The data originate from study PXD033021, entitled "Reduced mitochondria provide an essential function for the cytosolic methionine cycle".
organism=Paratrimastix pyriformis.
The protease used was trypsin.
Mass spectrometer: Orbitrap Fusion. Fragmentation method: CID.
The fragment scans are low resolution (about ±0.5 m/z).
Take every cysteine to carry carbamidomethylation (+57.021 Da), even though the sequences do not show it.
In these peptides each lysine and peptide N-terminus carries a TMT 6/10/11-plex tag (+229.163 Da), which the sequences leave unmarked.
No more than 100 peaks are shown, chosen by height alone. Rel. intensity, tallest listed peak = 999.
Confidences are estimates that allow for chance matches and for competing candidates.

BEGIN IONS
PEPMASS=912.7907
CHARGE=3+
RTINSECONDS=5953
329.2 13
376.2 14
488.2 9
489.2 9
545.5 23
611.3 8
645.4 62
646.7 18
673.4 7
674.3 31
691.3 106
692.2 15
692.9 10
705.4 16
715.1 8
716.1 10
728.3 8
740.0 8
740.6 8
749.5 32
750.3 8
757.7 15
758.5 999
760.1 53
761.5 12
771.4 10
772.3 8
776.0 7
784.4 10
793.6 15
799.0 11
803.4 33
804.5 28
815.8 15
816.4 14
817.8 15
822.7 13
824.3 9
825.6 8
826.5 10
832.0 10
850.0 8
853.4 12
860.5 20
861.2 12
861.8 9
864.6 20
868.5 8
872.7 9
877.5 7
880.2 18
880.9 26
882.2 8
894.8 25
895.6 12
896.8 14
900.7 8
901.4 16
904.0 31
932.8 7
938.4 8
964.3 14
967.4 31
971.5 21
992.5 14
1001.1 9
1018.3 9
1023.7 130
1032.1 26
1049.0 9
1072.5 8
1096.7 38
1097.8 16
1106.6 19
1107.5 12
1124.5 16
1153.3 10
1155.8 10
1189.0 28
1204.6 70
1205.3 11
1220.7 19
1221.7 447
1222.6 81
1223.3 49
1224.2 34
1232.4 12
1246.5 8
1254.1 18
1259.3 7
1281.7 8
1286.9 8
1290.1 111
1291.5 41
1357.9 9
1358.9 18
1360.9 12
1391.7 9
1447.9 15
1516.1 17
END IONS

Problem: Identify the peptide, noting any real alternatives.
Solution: VCSDIGMNDPEKEEELASVR
Probability: 99%

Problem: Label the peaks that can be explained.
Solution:
- y5, 545.5
- y7, 803.4
- y9, 1290.1
- y11^2+, 758.5
- b4, 691.3
- b9, 1221.7
- b14^2+, 1032.1
- b15^2+, 1096.7
- b17^2+, 1189.0
- y11-18^2+, 749.5
- b18-18^2+, 1223.3
- b4 isotope, 692.2
- b9 isotope, 1222.6

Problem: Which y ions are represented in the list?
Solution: y5, y7, y9 and y11.

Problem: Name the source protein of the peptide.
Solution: Microtubule-associated protein (PAPYR_7982, A0ABQ8UH79), residues 54 to 73.